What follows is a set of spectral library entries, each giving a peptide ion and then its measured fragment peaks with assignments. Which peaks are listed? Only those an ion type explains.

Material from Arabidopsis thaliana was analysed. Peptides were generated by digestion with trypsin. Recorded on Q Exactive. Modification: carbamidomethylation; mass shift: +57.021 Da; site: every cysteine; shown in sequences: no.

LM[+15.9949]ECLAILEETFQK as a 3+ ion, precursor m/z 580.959
120.082 <64> [imm. F]
129.103 <26> [y1-H2O]
130.087 <13> [y1-NH3]
147.114 <18> [y1]
199.181 <17> [internal-IL-CO]
215.140 <26> [internal-LE-CO]
221.130 <9> [internal-TF-CO]
227.177 <10> [internal-IL]
243.135 <27> [internal-LE]
249.123 <10> [internal-TF]
257.162 <24> [y2-H2O]
258.146 <43> [y2-NH3]
261.129 <21> [b2]
275.173 <29> [y2]
276.136 <20> [internal-FQ]
277.088 <20> [internal-M[+15.9949]E]
345.159 <16> [internal-CLA]
377.183 <13> [internal-TFQ]
390.172 <20> [b3]
422.241 <35> [y3]
437.120 <15> [internal-M[+15.9949]EC]
458.249 <10> [internal-CLAI]
523.291 <47> [y4]
550.203 <62> [b4]
634.321 <23> [y5-H2O]
635.301 <16> [y5-NH3]
652.332 <60> [y5]
663.289 <32> [b5]
670.324 <27> [b6-CH4SO]
706.326 <12> [a6]
734.325 <67> [b6]
763.368 <28> [y6-H2O]
781.377 <100> [y6]
847.411 <23> [b7]
877.437 <9> [y7-NH3]
894.462 <86> [y7]
1007.541 <25> [y8]
How sure: very strong, 99%

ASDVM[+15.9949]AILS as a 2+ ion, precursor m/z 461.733
131.082 <23> [a2]
159.078 <24> [b2]
201.124 <59> [y2-H2O]
219.134 <70> [y2]
274.104 <24> [b3]
318.149 <21> [internal-VM[+15.9949]A]
332.165 <55> [internal-M[+15.9949]AI]
362.140 <40> [internal-DVM[+15.9949]]
373.174 <26> [b4]
433.175 <40> [internal-DVM[+15.9949]A]
449.172 <20> [internal-SDVM[+15.9949]]
502.197 <28> [b5-H2O]
520.210 <81> [b5]
527.249 <50> [b6-CH4SO]
573.236 <36> [b6-H2O]
591.246 <100> [b6]
640.337 <32> [b7-CH4SO]
686.317 <21> [b7-H2O]
704.335 <37> [b7]
How sure: very strong, 99%

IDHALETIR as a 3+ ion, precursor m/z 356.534
158.093 <12> [y1-NH3]
175.120 <70> [y1]
181.109 <3> [internal-HA-CO]
187.146 <12> [internal-TI-CO]
209.104 <11> [internal-HA]
215.140 <3> [internal-TI]
225.099 <26> [internal-DH-CO]
253.094 <100> [internal-DH]
271.178 <10> [y2-NH3]
288.204 <25> [y2]
322.188 <3> [internal-HAL]
324.132 <45> [internal-DHA]
348.168 <7> [b3-H2O]
366.179 <31> [b3]
371.243 <3> [y3-H2O]
372.228 <3> [y3-NH3]
389.252 <67> [y3]
409.223 <14> [a4]
411.238 <7> [y7-H2O 2+]
419.204 <4> [b4-H2O]
420.244 <15> [y7 2+]
437.216 <37> [b4]
451.232 <3> [internal-HALE]
468.754 <14> [y8-H2O 2+]
477.755 <10> [y8 2+]
500.284 <25> [y4-H2O]
518.296 <44> [y4]
550.298 <9> [b5]
613.369 <11> [y5-H2O]
631.379 <36> [y5]
684.407 <23> [y6-H2O]
702.419 <76> [y6]
How sure: very strong, 99%